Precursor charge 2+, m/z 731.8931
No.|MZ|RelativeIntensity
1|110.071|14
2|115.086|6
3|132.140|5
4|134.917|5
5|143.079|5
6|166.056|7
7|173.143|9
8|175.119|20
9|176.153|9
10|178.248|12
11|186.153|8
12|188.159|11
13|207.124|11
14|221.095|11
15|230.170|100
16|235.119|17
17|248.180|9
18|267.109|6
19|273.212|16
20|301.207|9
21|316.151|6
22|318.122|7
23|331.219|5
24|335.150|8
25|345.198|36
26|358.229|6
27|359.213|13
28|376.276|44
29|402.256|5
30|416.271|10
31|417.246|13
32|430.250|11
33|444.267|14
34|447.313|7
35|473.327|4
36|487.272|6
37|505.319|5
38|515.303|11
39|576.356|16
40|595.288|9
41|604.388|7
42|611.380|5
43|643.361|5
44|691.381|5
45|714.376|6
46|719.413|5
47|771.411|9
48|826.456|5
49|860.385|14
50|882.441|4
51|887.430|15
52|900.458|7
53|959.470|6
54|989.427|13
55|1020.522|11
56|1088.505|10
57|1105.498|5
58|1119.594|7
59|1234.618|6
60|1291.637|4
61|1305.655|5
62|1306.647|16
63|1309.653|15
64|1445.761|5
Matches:
1. [TMT6plex]-DVAQEDAEK[TMT6plex] (confidence 0.99)
Modifications: a TMT 6/10/11-plex tag on the N-terminus and a TMT 6/10/11-plex tag on K9; Calculated mass: 1461.7717 Da; Intensity explained: 36%; Bond coverage: 8 of 8; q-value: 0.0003; Protein: Ral GTPase-activating protein subunit alpha-2 (RALGAPA2, Q2PPJ7); Residues: 449-457; Species: Homo sapiens; Neutral mass: 1461.772 Da; Stretches of unproven order: none
Interpreted peaks: 230.170 cleaved tag; 345.198 b(1); 376.276 y(1); 416.271 a(2); 444.267 b(2); 505.319 y(2); 515.303 b(3); 576.356 y(3); 643.361 b(4); 691.381 y(4); 887.430 b(6)

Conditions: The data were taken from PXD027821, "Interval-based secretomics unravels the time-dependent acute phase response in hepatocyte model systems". The specimen is from Homo sapiens. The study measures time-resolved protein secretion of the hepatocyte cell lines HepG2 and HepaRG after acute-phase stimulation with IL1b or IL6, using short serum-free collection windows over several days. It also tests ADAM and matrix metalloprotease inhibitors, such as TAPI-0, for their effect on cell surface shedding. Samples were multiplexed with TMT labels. The proteins were cleaved with trypsin. Instrument = Q Exactive.